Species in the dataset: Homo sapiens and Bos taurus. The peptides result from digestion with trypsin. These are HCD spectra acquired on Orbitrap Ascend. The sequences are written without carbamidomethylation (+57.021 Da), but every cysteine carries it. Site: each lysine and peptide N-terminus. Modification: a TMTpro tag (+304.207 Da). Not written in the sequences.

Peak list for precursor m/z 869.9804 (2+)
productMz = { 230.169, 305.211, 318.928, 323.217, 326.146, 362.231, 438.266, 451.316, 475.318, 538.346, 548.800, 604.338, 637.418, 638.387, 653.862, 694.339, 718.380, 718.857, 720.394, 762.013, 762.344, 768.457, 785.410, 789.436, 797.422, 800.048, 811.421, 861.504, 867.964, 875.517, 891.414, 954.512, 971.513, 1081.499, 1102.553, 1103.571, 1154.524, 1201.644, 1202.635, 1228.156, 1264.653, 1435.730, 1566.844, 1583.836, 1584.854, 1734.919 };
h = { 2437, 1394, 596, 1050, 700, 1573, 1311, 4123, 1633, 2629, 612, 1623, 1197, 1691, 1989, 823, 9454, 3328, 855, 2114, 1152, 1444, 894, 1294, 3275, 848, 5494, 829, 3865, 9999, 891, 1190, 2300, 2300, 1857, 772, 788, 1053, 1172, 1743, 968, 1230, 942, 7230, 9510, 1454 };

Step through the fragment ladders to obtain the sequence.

From precursor m/z 869.9804 and charge 2+, the neutral mass comes to 1737.946 Da.

y series, reading in from the C-terminus, initial value water plus a proton (19.018):
y1 451.316: +432.298 = K(+304.21)
y2 538.346: +87.030 = S
y3 637.418: +99.072 = V
y4 768.457: +131.039 = M
y6 954.512: +186.055 = maybe A + D, or E + G; order not shown
y8 1264.653: +310.141 = maybe F + Y; order not shown
Subtract the last y ion from the whole peptide (MH+): 474.30 = maybe A + V, or G + L/I, after taking off the terminal +304.21; order not shown

b ions in order from the N-terminus, measured from a proton (1.007):
b1 362.231: +361.224 = G with the terminal +304.21
b2 475.318: +113.087 = L/I
b3 638.387: +163.069 = Y
b ion 971.513: +333.126 = maybe M(+15.99) + W; order not shown
b ion 1102.553: +131.040 = M
Going from the last b ion to the whole peptide (MH+ minus water): 618.39 = maybe K(+304.21) + W; order not shown

Given the precursor mass, the b ion at 638.387 and the y ion at 954.512 break bonds that are 147.06 apart: F

These singly charged ions give only part of the sequence: GLYF(186.055 Da)MVSK. Each L may be isoleucine.

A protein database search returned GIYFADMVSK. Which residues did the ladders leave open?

- AD: calculated 186.064, observed 186.055
The whole peptide comes to 1737.962 Da, against 1737.946 measured.

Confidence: 0.99
Annotation: y1 = 451.316; y2 = 538.346; y3 = 637.418; y4 = 768.457; y6 = 954.512; y8 = 1264.653; b1 = 362.231; b2 = 475.318; b3 = 638.387; b6 = 971.513; b7 = 1102.553; intact tag = 305.211